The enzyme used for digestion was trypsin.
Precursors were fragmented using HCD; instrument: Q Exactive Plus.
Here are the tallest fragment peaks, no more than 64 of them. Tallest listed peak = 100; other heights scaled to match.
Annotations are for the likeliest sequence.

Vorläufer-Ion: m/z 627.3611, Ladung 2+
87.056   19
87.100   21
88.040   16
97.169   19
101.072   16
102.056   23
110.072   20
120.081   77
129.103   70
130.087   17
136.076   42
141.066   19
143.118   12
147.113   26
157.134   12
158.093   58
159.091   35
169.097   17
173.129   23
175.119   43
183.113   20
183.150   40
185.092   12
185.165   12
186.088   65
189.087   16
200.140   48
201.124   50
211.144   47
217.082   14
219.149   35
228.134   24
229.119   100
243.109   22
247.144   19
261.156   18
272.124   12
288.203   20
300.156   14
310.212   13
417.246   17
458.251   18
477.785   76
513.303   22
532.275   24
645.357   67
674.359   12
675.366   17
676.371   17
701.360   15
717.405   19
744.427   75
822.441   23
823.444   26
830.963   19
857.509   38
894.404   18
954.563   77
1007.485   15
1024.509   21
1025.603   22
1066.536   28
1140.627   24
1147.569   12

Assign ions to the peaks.
175.119 = y1+ +R | 288.203 = y2+ +L | 417.246 = y3+ +Q[Deamidated] | 532.275 = y4+ +D | 645.357 = y5+ +L | 744.427 = y6+ +V | 857.509 = y7+ +L | 954.563 = y8+ +P | 477.785 = y8++ | 1025.603 = y9+ +A | 513.303 = y9++ | 1140.627 = y10+ +D | 229.119 = b2+ +ID | 300.156 = b3+ +A | 158.093 = y1-NH3+ | 201.124 = a2+ | 310.212 = internal PLV | 88.040 = imm D

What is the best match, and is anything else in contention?
  IDAPLVLDQ[Deamidated]LR (confident, 99%)

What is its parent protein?
Myosin heavy chain, non-muscle (zip, Q99323), residues 774 to 784 (other genes whose proteins hold it: 2).

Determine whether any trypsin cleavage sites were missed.
Zero.